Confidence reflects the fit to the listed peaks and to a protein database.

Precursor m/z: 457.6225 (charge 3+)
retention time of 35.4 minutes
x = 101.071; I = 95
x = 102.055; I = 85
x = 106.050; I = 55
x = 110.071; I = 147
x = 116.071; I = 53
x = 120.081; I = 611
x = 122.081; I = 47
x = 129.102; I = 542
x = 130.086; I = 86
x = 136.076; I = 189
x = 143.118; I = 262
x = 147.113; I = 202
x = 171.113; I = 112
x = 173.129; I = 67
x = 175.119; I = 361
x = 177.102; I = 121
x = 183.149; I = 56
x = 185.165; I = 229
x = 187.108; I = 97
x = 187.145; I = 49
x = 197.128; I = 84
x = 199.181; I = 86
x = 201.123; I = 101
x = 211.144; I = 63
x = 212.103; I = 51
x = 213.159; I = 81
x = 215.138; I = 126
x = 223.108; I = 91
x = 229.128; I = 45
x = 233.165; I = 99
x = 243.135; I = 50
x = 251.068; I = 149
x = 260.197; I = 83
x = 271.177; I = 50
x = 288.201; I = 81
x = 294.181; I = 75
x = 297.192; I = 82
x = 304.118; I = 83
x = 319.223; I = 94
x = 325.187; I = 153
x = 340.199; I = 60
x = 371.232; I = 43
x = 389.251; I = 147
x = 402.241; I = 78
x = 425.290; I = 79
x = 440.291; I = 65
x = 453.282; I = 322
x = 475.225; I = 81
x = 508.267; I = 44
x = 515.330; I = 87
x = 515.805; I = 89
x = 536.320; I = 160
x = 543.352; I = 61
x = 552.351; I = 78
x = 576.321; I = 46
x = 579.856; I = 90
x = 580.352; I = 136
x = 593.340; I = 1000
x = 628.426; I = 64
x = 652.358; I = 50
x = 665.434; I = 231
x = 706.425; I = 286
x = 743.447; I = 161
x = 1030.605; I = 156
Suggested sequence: IVKPGGIIGFTLR
Match confidence: 99%
Lower-ranked matches: none found
Theoretical neutral mass: 1369.8446 Da | Error: +0.8 ppm | Share of listed intensity explained: 52% | Bond coverage: 9 of 12 | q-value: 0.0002 | Neutral mass: 1369.846 Da | Order not fixed by the main ion series: I1-V2, P4-G6
Labelled peaks:
mz,ion
120.081,F immonium
143.118,internal GI-CO
171.113,internal GI
175.119,y(1)
185.165,a(2)
187.145,internal TL-CO
197.128,internal TL-H2O
211.144,b(4)-NH3++
212.103,internal PGG
213.159,b(2)
215.138,internal TL
271.177,y(2)-NH3
288.201,y(2)
325.187,internal PGGI
340.199,internal KPGG
389.251,y(3)
515.805,y(10)++
536.320,y(4)
552.351,b(6)
579.856,y(11)++
593.340,y(5)
665.434,b(7)
706.425,y(6)
1030.605,y(10)

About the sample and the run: The origin of the sample is Pocillopora acuta. The sample: material: whole larvae (pool of 10); time: stage 4 settler. The digest was prepared with trypsin. Peptides were fragmented with HCD and the spectra were recorded on Q Exactive HF.